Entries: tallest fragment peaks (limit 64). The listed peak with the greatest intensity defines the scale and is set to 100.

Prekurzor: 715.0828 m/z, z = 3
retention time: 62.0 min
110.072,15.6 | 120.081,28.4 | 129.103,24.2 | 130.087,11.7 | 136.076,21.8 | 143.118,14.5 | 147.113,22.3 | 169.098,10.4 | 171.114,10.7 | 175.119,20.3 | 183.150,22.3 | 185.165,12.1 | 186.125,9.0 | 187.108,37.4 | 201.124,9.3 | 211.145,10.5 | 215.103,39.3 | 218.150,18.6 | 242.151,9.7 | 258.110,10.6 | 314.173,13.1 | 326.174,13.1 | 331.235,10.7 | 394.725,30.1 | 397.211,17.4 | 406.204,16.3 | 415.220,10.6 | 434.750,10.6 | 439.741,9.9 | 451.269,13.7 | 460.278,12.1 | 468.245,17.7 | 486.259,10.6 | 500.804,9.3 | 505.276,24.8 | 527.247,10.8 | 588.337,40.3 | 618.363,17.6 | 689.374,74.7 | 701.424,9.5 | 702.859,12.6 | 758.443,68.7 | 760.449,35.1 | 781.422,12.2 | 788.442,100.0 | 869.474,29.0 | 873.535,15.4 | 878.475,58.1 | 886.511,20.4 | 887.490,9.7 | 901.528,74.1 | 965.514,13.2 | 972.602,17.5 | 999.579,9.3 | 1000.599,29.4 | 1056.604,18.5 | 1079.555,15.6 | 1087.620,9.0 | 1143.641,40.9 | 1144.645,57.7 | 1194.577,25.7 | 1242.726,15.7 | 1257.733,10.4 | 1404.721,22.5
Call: RLFASNVLVSGLQGLGAEIAK
ID confidence: 0.65
Close rivals: RLFASNVLVSGIQGLGAEIAK, 0.30
These differ only by I and L, which have the same mass.
Observed mass: 2142.227 Da
Marked peaks (first sequence):
110.072,15.6 = ? | 120.081,28.4 = Imm-F | 129.103,24.2 = y1-H2O+ | 130.087,11.7 = y1-NH3+ | 136.076,21.8 = ? | 143.118,14.5 = internal GL-CO | 147.113,22.3 = y1+ | 169.098,10.4 = internal VS-H2O | 171.114,10.7 = internal GL | 175.119,20.3 = ? | 183.150,22.3 = ? | 185.165,12.1 = ? | 186.125,9.0 = ? | 187.108,37.4 = internal VS | 201.124,9.3 = y2-NH3+ | 211.145,10.5 = ? | 215.103,39.3 = ? | 218.150,18.6 = y2+ | 242.151,9.7 = internal LQ | 258.110,10.6 = internal GAE | 314.173,13.1 = internal AEI | 326.174,13.1 = ? | 331.235,10.7 = y3+ | 394.725,30.1 = b7++ | 397.211,17.4 = ? | 406.204,16.3 = ? | 415.220,10.6 = ? | 434.750,10.6 = y9-H2O++ | 439.741,9.9 = ? | 451.269,13.7 = b8++ | 460.278,12.1 = y4+ | 468.245,17.7 = ? | 486.259,10.6 = ? | 500.804,9.3 = b9++ | 505.276,24.8 = ? | 527.247,10.8 = ? | 588.337,40.3 = y6+ | 618.363,17.6 = ? | 689.374,74.7 = b6+ | 701.424,9.5 = y7+ | 702.859,12.6 = ? | 758.443,68.7 = y8+ | 760.449,35.1 = a7+ | 781.422,12.2 = ? | 788.442,100.0 = b7+ | 869.474,29.0 = y9-NH3+ | 873.535,15.4 = a8+ | 878.475,58.1 = ? | 886.511,20.4 = y9+ | 887.490,9.7 = ? | 901.528,74.1 = b8+ | 965.514,13.2 = ? | 972.602,17.5 = a9+ | 999.579,9.3 = y10+ | 1000.599,29.4 = b9+ | 1056.604,18.5 = y11+ | 1079.555,15.6 = ? | 1087.620,9.0 = b10+ | 1143.641,40.9 = y12+ | 1144.645,57.7 = b11+ | 1194.577,25.7 = ? | 1242.726,15.7 = ? | 1257.733,10.4 = b12+ | 1404.721,22.5 = ?

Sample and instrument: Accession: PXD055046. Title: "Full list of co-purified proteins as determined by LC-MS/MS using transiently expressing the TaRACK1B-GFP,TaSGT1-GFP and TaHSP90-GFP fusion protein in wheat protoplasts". Biological source: Triticum aestivum. Sample conditions: material: protoplasts; genotype: transient expression of TaSGT1-GFP; treatment: bait TaSGT1-GFP; time: 16 h after transfection; extract: immunoprecipitation eluate. For digestion, trypsin was used. How were the ions fragmented? By HCD.